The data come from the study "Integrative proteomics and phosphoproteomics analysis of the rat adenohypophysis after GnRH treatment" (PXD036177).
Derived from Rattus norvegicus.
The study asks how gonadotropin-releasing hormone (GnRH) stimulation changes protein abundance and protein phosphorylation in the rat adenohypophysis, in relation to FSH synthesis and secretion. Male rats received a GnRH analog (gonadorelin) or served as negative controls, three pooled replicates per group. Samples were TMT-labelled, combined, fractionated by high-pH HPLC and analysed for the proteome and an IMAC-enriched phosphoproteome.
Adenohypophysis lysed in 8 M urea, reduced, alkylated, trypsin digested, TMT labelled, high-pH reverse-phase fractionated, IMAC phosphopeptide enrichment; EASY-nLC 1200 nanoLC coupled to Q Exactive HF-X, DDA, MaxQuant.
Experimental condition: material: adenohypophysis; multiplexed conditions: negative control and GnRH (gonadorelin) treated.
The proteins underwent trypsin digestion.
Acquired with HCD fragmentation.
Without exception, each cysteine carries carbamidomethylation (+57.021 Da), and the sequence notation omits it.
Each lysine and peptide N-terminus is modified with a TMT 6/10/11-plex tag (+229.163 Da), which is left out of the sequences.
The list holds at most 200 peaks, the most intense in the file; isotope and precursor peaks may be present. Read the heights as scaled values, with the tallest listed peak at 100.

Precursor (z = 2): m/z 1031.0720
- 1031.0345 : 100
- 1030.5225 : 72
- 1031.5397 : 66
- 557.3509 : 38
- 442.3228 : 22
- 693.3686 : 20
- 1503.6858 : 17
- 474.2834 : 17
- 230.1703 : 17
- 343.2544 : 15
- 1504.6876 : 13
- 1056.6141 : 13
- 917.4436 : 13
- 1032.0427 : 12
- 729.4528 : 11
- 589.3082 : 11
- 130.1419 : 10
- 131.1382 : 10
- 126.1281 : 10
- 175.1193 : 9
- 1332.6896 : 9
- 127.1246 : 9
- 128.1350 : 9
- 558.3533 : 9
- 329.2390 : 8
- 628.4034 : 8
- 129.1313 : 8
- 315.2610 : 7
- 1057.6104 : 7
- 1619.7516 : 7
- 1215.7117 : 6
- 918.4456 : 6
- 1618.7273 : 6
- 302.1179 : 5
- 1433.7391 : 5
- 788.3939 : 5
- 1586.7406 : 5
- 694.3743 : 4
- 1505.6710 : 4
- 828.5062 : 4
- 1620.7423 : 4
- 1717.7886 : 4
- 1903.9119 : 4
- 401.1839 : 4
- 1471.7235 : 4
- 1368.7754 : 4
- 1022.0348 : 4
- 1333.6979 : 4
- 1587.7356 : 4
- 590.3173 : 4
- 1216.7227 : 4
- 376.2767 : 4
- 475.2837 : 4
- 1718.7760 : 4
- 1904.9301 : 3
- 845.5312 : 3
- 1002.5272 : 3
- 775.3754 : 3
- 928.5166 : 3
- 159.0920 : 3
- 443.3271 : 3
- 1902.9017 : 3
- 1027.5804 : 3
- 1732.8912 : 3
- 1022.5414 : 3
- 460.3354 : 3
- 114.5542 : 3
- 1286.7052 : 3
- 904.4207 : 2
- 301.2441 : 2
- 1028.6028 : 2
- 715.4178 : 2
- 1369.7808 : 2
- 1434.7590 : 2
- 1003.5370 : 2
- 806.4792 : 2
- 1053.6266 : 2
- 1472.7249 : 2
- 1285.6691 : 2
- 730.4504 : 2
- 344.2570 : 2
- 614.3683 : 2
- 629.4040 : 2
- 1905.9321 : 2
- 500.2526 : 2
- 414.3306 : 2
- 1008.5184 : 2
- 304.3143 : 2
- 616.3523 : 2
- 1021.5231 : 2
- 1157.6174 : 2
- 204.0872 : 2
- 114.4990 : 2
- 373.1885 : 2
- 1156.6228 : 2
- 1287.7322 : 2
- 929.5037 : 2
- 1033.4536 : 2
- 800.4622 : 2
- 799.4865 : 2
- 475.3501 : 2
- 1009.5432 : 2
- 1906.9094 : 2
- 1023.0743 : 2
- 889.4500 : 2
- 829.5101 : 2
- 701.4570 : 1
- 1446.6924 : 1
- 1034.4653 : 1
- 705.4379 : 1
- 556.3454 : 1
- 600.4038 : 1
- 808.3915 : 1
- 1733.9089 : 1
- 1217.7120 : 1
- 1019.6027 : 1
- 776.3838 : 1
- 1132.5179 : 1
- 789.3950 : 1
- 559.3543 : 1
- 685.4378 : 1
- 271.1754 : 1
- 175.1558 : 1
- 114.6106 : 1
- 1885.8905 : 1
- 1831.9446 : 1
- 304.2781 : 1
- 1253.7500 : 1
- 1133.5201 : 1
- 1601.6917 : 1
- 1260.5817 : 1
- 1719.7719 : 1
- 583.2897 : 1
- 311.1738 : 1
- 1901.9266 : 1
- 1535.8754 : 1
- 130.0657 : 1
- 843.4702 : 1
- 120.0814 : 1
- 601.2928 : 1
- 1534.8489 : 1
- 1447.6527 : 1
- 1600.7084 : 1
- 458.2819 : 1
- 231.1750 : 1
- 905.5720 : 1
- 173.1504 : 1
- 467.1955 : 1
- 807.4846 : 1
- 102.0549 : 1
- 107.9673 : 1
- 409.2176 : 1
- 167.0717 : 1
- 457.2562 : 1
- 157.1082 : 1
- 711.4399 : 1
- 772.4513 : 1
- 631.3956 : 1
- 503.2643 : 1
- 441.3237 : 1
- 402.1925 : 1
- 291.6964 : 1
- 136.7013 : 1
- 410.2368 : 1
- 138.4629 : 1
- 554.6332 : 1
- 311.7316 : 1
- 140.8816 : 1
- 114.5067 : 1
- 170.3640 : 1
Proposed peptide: VLWTPQVLSN[Deamidated]GVQFSR
Match confidence: 0.99
Formula: C92[13C]4H150N23[15N]O26
Theoretical neutral mass: 2060.1258 Da
Intensity explained: 24%
Backbone bonds with an ion: 9 of 15
Neutral mass: 2060.129 Da
Stretches of unproven order: P5-V7, L8-S9, G11-Q13, F14-S15
Ion assignments: 175.1193 y1, 409.2176 y3, 693.3686 y6, 808.3915 y7, 1008.5184 y9, 1332.6896 y12, 1433.7391 y13, 1732.8912 y15, 329.2390 b1, 442.3228 b2, 628.4034 b3, 729.4528 b4, 1053.6266 b7, 1253.7500 b9, 1368.7754 b10, 157.1082 y1-H2O, 711.4399 b4-H2O, 301.2441 a1, 414.3306 a2, 600.4038 a3, 701.4570 a4, 120.0814 Imm-F, 159.0920 Imm-W, 230.1703 cleaved tag, 126.1281 reporter, 127.1246 reporter, 128.1350 reporter, 129.1313 reporter, 130.1419 reporter, 131.1382 reporter, 231.1750 cleaved tag M+1, 443.3271 b2 M+1, 629.4040 b3 M+1, 694.3743 y6 M+1, 730.4504 b4 M+1, 1333.6979 y12 M+1, 1369.7808 b10 M+1, 1733.9089 y15 M+1